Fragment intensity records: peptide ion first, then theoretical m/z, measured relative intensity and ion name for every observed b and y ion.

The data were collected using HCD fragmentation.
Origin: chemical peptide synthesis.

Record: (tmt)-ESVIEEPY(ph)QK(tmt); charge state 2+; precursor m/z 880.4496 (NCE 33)
844.417, 100.0% y4
916.482, 71.0% b6
545.313, 69.0% b3
787.440, 54.0% b5
658.397, 51.0% b4
359.213, 49.0% b1
376.276, 46.0% y1
446.245, 41.0% b2
504.334, 15.0% y2
1215.586, 14.0% y7
1102.502, 10.0% y6
1401.686, 8.0% y9
973.459, 5.0% y5
1314.654, 4.0% y8
1013.535, 2.0% b7
1256.565, 2.0% b8

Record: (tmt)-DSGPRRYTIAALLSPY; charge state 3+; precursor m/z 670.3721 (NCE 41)
279.134, 100.0% y2
709.391, 33.0% b11(2+)
673.873, 18.0% b10(2+)
765.933, 17.0% b12(2+)
345.197, 16.0% b1
366.166, 8.0% y3
182.081, 7.0% y1
638.354, 4.0% b9(2+)
822.475, 4.0% b13(2+)
449.756, 2.0% b6(2+)
489.251, 2.0% b3
581.812, 2.0% b8(2+)
432.229, 1.0% b2
742.405, 1.0% b5

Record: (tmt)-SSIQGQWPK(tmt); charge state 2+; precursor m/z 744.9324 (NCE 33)
473.328, 100.0% y2
830.457, 24.0% b6
404.234, 19.0% b2
517.318, 18.0% b3
645.377, 17.0% b4
659.408, 16.0% y3
317.202, 15.0% b1
1016.536, 14.0% b7
376.276, 11.0% y1
844.488, 11.0% y5
702.398, 7.0% b5
972.546, 7.0% y6
1172.662, 3.0% y8
787.466, 2.0% y4
1085.630, 2.0% y7